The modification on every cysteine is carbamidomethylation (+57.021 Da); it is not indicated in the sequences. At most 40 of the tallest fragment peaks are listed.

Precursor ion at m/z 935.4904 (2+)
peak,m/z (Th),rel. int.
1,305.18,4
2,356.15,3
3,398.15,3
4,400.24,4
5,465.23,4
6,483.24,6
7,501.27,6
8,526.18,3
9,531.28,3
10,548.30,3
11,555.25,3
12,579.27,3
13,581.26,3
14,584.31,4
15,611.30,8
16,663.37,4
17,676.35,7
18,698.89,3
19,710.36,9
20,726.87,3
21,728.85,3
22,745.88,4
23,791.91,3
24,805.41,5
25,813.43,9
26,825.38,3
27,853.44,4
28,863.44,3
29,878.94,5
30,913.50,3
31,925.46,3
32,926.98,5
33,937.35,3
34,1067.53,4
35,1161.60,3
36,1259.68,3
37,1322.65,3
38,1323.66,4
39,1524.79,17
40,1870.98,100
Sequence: IMTHQVDQLKEEISAK - 0.99
Modified residues: none; Chemical formula: C80H136N22O27S; Error: -0.2 ppm; Cleavages seen: 11 of 15; Protein: Cilia- and flagella-associated protein 58 (Cfap58, B2RW38); Observed mass: 1868.966 Da; Order not fixed by the main ion series: Q8-K10, S14-K16
Annotated peaks: 305.18 -> y3+, 465.23 -> b4-H2O+, 483.24 -> b4+, 611.30 -> b5+, 676.35 -> y6+, 710.36 -> b6+, 726.87 -> b12++, 813.43 -> y14++, 825.38 -> b7+, 853.44 -> b15-H2O++, 878.94 -> y15++, 926.98 -> precursor-NH3++, 1259.68 -> y11+, 1323.66 -> b11+, 1524.79 -> y13+

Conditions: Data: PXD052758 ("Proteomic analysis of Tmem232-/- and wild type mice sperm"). The sample was obtained from Mus musculus. Experimental condition: material: sperm from caudal epididymis; time: 8 weeks old; multiplexed genotypes: Tmem232 knockout and wild type. Proteins were proteolysed with trypsin. Spectrometer: timsTOF Pro. Note that fragments of known charge are reported as if singly charged.